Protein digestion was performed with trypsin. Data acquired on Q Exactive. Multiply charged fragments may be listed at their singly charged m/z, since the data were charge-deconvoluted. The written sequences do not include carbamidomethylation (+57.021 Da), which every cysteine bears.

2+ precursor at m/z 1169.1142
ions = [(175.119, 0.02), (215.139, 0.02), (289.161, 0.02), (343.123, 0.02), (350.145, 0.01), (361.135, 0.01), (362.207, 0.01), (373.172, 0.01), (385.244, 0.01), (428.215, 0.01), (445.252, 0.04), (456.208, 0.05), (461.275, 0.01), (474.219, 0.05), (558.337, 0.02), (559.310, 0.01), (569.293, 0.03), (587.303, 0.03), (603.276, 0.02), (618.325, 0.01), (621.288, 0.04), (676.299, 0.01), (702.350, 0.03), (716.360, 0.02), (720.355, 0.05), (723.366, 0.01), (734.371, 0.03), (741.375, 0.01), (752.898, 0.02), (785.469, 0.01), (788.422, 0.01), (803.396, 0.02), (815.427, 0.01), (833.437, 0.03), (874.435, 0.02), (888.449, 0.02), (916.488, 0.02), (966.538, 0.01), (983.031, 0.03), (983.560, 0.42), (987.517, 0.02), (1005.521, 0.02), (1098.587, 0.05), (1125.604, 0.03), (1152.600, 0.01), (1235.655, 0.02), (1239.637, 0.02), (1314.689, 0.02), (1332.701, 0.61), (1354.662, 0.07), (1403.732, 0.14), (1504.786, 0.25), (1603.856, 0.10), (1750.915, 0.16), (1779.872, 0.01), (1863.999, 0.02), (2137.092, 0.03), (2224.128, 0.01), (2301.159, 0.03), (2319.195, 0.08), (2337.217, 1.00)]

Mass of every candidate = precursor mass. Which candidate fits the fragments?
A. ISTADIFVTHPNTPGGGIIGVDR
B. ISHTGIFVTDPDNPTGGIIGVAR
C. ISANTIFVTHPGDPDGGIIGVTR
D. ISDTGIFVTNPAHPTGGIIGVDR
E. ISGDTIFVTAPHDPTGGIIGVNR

Candidate E: ISGDTIFVTAPHDPTGGIIGVNR.

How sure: 0.99
Ion assignments: 175.119 y1 +R, 289.161 y2 +N, 445.252 y4 +GV, 558.337 y5 +I, 785.469 y8 +GGI, 983.560 y10 +PT, 1098.587 y11 +D, 1235.655 y12 +H, 618.325 y12++, 1332.701 y13 +P, 1403.732 y14 +A, 1504.786 y15 +T, 752.898 y15++, 1603.856 y16 +V, 1750.915 y17 +F, 1863.999 y18 +I, 983.031 y19++ +T, 2137.092 y21 +GD, 2224.128 y22 +S, 373.172 b4, 474.219 b5 +T, 587.303 b6 +I, 734.371 b7 +F, 833.437 b8 +V, 1005.521 b10 +TA, 1239.637 b12 +PH, 1354.662 b13 +D, 1779.872 b18, 966.538 y10-NH3, 1314.689 y13-H2O, 456.208 b5-H2O, 569.293 b6-H2O, 716.360 b7-H2O, 815.427 b8-H2O, 916.488 b9-H2O, 987.517 b10-H2O, 559.310 a6, 2337.217 parent, 215.139 internal-TI, 350.145 internal-PHD, 361.135 internal-SGDT, 362.207 internal-TIF, 461.275 internal-TIFV